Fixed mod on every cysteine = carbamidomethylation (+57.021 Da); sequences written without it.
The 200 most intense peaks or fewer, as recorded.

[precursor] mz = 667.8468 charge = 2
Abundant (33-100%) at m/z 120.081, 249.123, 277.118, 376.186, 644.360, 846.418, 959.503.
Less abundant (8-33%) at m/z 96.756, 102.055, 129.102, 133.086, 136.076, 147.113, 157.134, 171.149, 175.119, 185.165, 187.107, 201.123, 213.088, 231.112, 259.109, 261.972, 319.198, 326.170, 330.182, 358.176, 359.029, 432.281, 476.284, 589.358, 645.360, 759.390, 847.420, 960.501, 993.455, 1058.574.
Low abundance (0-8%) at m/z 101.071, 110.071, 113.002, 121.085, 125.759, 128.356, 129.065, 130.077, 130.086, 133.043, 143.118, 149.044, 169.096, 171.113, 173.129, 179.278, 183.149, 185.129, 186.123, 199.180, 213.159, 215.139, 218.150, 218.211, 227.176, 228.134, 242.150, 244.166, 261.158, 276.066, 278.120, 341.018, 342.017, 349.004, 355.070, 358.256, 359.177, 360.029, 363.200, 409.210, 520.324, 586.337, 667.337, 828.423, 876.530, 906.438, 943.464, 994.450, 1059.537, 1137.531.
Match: EFVISDPDITAK
How sure: 0.99
PTMs: none | Monoisotopic mass: 1333.6765 Da | Mass error: +1.9 ppm | Bonds covered: 9 of 11 | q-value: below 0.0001 | Source protein: glycine hydroxymethyltransferase (TRIADDRAFT_53932, B3RMF1) | Position in protein: 499-510 | Order not shown by the fragments: E1-F2, P7-D8
Explained peaks:
* 277.118 = b2
* 249.123 = a2
* 846.418 = y8
* 120.081 = Imm-F
* 644.360 = y6
* 959.503 = y9
* 376.186 = b3
* 259.109 = b2-H2O
* 129.102 = y1-H2O
* 358.176 = b3-H2O
* 147.113 = y1
* 319.198 = y3
* 185.165 = int VI-CO
* 201.123 = y2-NH3
* 102.055 = a1
* 847.420 = y8 13C
* 645.360 = y6 13C
* 432.281 = y4
* 759.390 = y7
* 213.088 = int DP
* 960.501 = y9 13C
* 326.170 = int PDI
* 1058.574 = y10
* 130.086 = y1-NH3
* 278.120 = b2 13C
* 218.150 = y2
* 213.159 = int VI
* 215.139 = int IT
* 121.085 = Imm-F 13C
* 359.177 = b3-H2O 13C

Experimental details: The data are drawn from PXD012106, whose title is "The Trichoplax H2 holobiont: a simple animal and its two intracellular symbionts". Sample: Trichoplax sp. H2. The sample: material: whole animals. The enzyme used for digestion was trypsin. Run on Q Exactive, fragmented with HCD.